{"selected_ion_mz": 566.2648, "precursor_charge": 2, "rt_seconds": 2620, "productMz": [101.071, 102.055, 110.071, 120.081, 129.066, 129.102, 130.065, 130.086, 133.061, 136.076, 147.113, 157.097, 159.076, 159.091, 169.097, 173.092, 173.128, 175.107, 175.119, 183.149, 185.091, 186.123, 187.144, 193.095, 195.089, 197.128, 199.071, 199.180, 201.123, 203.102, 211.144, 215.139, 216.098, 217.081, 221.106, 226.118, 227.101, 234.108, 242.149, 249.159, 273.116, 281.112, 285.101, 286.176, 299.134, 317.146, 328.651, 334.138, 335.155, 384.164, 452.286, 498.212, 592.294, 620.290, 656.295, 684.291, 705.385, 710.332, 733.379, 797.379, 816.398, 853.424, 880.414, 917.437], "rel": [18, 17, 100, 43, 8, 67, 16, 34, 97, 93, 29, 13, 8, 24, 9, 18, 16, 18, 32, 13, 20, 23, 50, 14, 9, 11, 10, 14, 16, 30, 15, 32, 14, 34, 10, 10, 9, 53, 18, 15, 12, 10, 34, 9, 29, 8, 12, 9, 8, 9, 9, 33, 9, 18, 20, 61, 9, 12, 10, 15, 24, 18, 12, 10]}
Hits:
- HM(ox)VNWITTN (0.90)
- H(ox)MVNWITTN (0.05)
Too few site-determining ions to place the modification firmly.
Matched intensity: 37%; Cleavages seen: 6 of 8; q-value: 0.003; From protein: ATP synthase subunit b, mitochondrial (ATPsynB, Q94516); Precursor neutral mass: 1130.515 Da; Order not fixed by the main ion series: H1-M2, V3-N4
Ions assigned, taking the likeliest candidate:
immonium H	110.071
y1	133.061
immonium W	159.091
y2-H2O	216.098
y2-NH3	217.081
y2	234.108
b2	285.101
y3-H2O	317.146
b5-NH3++	334.138
y3	335.155
b4	498.212
b5-CH4SO	620.290
a5	656.295
b5	684.291
b6-CH4SO	733.379
b6	797.379
b7-H2O	880.414

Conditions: The sample derives from Drosophila melanogaster. Enzymatic digestion was performed using trypsin. The measurements used Q Exactive as the mass spectrometer and HCD for fragmentation.